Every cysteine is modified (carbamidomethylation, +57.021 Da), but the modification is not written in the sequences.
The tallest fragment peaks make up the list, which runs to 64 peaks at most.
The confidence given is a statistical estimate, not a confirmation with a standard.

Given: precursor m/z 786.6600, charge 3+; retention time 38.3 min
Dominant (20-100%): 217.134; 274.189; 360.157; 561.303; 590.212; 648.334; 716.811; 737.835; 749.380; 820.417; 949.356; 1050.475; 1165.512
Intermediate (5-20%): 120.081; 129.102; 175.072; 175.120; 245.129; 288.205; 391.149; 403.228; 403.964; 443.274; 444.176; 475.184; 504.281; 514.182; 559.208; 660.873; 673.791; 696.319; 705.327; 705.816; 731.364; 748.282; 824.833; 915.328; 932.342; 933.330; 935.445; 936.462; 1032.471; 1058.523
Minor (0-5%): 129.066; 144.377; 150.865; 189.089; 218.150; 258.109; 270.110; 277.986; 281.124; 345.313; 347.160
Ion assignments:
175.120 → y1+ +R
274.189 → y2+ +V
403.228 → y3+ +E
504.281 → y4+ +T
561.303 → y5+ +G
648.334 → y6+ +S
749.380 → y7+ +T
820.417 → y8+ +A
935.445 → y9+ +D
1050.475 → y10+ +D
1165.512 → y11+ +D
175.072 → b2+ +SS
391.149 → b4+ +TD
748.282 → b8+
949.356 → b10+ +SN
731.364 → y7-H2O+
1032.471 → y10-H2O+
696.319 → y13-H2O++
258.109 → b3-H2O+
444.176 → b5-H2O+
559.208 → b6-NH3+
189.089 → internal ST
217.134 → internal PF-CO
245.129 → internal PF
347.160 → internal TSGT
360.157 → internal PFD
475.184 → internal PFDD
590.212 → internal PFDDD
120.081 → immonium F
Putative IDs:
1. SSTDANGDSNPFDDDATSGTEVR, 0.99
Modified residues: none
Elemental formula: C92H140N28O45
Calculated mass: 2356.9527 Da
Error: +2.3 ppm
Cleavages seen: 15 of 22
Taxon: Homo sapiens
Neutral mass: 2356.958 Da
Order taken from the database: T3-D4, A5-D8, S9-N10, P11-F12

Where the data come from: The specimen is from Homo sapiens. The data were collected using HCD fragmentation.